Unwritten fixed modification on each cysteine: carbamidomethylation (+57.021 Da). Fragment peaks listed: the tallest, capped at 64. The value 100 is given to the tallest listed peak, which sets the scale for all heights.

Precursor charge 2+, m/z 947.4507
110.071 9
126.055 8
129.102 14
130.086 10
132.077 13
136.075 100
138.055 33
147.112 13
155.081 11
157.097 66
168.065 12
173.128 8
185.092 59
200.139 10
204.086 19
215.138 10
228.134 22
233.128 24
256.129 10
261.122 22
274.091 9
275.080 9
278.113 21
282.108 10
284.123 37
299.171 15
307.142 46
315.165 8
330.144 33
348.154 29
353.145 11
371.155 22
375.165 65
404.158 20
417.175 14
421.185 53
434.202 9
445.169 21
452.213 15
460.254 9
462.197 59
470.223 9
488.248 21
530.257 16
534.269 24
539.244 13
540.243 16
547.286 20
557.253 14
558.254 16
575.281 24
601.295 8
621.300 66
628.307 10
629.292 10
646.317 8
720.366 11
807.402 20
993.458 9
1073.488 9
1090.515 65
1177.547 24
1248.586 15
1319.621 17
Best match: SPYNLAASPGESVSINCK
Est. probability: 0.99
Close rivals: nothing close
Mods: only the fixed ones; Monoisotopic mass: 1892.8938 Da; Mass error: -3.7 ppm; Matched intensity: 84%; Bonds covered: 15 of 17; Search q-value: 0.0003; Order taken from the database: S1-P2, G10-E11
Peak assignments:
129.102: y1-H2O
130.086: y1-NH3
136.075: Imm-Y
147.112: y1
155.081: int PG
157.097: a2
185.092: b2
200.139: int NL-CO
228.134: int NL
233.128: int PY-CO
256.129: int ASP
261.122: int PY
275.080: int NC
278.113: int YN
284.123: int PGE
299.171: int NLA
307.142: y2
315.165: int SIN
330.144: b3-H2O
348.154: b3
371.155: int SPGE
375.165: int PYN
404.158: y3-NH3
421.185: y3
434.202: a4
445.169: b4-NH3
462.197: b4
470.223: int PGESV
488.248: int PYNL
534.269: y4
547.286: a5
557.253: int PGESVS
558.254: b5-NH3
575.281: b5
621.300: y5
628.307: b6-H2O
629.292: b6-NH3
646.317: b6
720.366: y6
807.402: y7
993.458: y9
1073.488: y10-NH3
1090.515: y10
1177.547: y11
1248.586: y12
1319.621: y13

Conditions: The sample was prepared from Rattus norvegicus. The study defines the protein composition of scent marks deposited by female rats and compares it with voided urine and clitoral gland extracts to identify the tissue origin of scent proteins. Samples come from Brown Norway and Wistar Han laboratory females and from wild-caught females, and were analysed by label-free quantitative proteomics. The sample: method: nanoLC-MS/MS, data-dependent acquisition, label-free. Protease used: trypsin.